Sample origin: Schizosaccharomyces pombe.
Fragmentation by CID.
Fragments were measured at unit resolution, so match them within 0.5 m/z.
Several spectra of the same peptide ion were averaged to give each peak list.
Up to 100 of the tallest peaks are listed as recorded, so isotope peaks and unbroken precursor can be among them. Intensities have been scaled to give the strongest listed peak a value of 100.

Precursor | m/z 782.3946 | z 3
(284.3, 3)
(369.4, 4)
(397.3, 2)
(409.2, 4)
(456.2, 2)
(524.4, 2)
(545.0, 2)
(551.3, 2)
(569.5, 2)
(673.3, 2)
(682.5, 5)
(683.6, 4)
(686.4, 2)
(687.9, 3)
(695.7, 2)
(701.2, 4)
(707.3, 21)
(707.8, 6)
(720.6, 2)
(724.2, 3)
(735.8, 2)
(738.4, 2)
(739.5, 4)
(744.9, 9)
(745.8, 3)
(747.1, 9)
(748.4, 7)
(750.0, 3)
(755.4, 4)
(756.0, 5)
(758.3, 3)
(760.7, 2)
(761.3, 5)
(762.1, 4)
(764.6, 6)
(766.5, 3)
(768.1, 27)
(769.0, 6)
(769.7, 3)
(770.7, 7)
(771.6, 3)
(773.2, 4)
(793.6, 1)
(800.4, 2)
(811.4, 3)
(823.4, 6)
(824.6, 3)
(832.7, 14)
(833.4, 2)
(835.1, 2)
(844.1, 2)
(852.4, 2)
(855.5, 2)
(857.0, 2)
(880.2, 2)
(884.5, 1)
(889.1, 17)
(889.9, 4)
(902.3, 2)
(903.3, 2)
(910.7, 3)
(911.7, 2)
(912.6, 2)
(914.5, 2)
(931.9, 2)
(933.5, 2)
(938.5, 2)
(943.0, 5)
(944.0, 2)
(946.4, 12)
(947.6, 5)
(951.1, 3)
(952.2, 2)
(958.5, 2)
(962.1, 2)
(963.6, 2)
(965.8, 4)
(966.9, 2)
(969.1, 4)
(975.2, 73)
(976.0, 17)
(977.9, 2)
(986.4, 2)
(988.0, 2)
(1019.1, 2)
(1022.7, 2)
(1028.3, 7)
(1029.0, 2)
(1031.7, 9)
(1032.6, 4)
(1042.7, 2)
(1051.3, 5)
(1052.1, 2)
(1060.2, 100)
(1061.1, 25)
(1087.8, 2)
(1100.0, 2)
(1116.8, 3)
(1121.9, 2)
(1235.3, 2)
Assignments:
y3	409.2
y7	852.4
y12 2+	739.5
y13 2+	768.1
y14 2+	832.7
y15 2+	889.1
y16 2+	946.4
y17 2+	975.2
y18 2+	1031.7
y19 2+	1060.2
y20 3+	744.9
b3	284.3
b7	682.5
b14 2+	747.1
b18 2+	969.1
b19 2+	1042.7
b20 2+	1100.0
y6-NH3 or y19 3+	707.3
Possible sequences:
1. LLGLGDLEGLM[+15.9949]EHVQSLDFDK - 0.99
Calculated monoisotopic mass: 2344.1621 Da | Matched intensity: 54% | Backbone bonds with an ion: 13 of 20 | Source protein: Signal recognition particle subunit SRP54 (srp54, P21565) | Residues: 294-314 | Organism: Schizosaccharomyces pombe